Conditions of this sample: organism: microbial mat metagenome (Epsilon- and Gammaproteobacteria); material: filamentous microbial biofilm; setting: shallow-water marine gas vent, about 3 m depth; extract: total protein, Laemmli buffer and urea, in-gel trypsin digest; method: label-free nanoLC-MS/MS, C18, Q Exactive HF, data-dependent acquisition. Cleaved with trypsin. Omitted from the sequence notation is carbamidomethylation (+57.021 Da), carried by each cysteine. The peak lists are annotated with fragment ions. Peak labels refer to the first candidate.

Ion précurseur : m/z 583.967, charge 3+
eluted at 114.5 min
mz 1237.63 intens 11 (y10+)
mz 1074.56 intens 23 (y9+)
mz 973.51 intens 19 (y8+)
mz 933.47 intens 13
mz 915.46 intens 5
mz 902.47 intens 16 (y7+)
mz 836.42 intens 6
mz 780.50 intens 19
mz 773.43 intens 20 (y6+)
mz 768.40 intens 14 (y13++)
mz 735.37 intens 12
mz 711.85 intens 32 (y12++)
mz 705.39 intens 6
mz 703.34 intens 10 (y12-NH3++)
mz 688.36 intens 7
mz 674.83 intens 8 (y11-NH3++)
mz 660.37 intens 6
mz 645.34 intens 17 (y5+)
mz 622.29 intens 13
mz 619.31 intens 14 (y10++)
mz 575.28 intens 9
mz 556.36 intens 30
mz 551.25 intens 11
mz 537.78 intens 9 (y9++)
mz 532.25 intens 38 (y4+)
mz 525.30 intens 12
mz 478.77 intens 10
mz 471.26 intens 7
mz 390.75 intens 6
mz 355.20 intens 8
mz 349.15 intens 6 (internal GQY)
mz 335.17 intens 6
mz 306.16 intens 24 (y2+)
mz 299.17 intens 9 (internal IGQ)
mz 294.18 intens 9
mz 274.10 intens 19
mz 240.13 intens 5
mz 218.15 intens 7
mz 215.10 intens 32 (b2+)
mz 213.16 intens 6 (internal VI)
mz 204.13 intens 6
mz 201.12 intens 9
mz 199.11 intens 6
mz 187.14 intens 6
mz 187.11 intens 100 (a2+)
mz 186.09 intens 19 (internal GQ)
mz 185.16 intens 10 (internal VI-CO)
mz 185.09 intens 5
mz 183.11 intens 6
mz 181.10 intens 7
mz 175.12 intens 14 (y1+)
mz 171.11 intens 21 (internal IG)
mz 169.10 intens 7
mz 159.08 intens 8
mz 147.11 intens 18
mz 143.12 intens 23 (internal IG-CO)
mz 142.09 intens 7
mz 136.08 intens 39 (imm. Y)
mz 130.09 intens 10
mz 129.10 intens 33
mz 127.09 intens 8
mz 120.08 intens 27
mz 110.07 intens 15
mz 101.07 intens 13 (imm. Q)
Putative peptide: DVIGQYTAEKLPEMR [secure, 99%]
Elemental formula: C76H124N20O25S
Bonds covered: 11 of 14
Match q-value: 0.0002
Precursor neutral mass: 1748.879 Da
Order not shown by the fragments: D1-V2, G4-Q5, P12-E13